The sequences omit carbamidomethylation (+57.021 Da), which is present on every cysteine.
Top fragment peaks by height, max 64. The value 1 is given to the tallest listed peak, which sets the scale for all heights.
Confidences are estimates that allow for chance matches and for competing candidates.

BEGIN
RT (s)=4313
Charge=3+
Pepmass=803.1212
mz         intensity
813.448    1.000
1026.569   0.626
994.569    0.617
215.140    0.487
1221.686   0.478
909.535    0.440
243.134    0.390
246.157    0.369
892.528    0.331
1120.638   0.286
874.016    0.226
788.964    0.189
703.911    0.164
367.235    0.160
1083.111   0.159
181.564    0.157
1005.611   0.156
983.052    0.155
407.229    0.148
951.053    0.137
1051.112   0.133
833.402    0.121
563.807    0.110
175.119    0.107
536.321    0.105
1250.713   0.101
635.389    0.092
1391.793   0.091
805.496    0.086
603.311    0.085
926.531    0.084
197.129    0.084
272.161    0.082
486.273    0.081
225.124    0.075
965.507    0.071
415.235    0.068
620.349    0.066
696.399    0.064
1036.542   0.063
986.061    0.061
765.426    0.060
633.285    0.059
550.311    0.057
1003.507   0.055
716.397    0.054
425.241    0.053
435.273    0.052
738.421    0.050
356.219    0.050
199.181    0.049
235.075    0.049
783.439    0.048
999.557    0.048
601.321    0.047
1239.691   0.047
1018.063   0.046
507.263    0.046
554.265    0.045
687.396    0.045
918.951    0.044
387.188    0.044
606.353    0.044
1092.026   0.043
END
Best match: ELISM(ox)AK(ac)K(ac)RPNIIPIIEDAR
Estimated probability: 0.90
Explained intensity: 62%
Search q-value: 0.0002
Ions assigned: 175.119: y1+, 215.140: a2+, 225.124: b2-H2O+, 235.075: internal-SM(ox), 243.134: b2+, 246.157: y2+, 356.219: b3+, 407.229: y7++, 425.241: b4-H2O+, 603.311: y5+, 703.911: y12++, 716.397: y6+, 788.964: y13++, 813.448: y7+, 874.016: y14++, 909.535: y15++, 926.531: y8+, 951.053: b16-NH3++, 983.052: y16++, 994.569: y17-CH4SO++, 1018.063: y17-NH3++, 1026.569: y17++, 1051.112: y18-CH4SO++, 1083.111: y18++, 1250.713: y11+

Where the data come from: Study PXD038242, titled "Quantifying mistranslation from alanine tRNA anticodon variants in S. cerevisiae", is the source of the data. The sample derives from Saccharomyces cerevisiae. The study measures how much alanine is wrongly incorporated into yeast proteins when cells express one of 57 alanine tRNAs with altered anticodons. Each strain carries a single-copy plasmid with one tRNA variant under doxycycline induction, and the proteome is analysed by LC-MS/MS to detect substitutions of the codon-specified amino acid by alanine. Sample details: material: cells; medium: medium lacking leucine and uracil. Enzyme: trypsin. Instrument = Orbitrap Eclipse; fragmentation = HCD.